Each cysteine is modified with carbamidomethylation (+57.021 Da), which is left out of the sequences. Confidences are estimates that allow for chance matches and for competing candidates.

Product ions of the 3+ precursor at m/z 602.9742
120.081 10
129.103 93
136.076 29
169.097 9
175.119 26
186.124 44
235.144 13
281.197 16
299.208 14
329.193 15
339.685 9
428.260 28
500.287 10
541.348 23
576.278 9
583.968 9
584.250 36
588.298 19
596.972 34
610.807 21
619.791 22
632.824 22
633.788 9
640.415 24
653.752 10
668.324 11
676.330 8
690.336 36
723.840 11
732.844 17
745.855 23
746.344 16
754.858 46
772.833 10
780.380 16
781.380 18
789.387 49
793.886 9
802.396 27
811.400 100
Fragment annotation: 175.119 = y1 +R | 329.193 = y3 +GP | 428.260 = y4 +V | 541.348 = y5 +I | 640.415 = y6 +V | 576.278 = y10 2+ | 632.824 = y11 2+ +L | 754.858 = y13 2+ +ED | 811.400 = y14 2+ +L | 583.968 = y15 3+ +K | 186.124 = b2 +GK | 299.208 = b3 +L | 584.250 = b10 2+ | 633.788 = b11 2+ +V | 690.336 = b12 2+ +I | 789.387 = y7-H2O | 745.855 = y13-H2O 2+ | 746.344 = y13-NH3 2+ | 802.396 = y14-H2O 2+ | 169.097 = b2-NH3 | 281.197 = b3-H2O | 596.972 = p-H2O 3+
Peptide candidates:
* GKLEDLTGWEVIVGPR plus a calcium ion in place of two protons (+37.947 Da), site not determined | 90%

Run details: Sample organism: Moorella thermoacetica ATCC 39073. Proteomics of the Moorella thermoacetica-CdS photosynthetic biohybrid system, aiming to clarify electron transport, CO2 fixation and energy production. Proteins were subjected to digestion with trypsin. The measurements used Orbitrap Fusion Lumos as the mass spectrometer and HCD for fragmentation.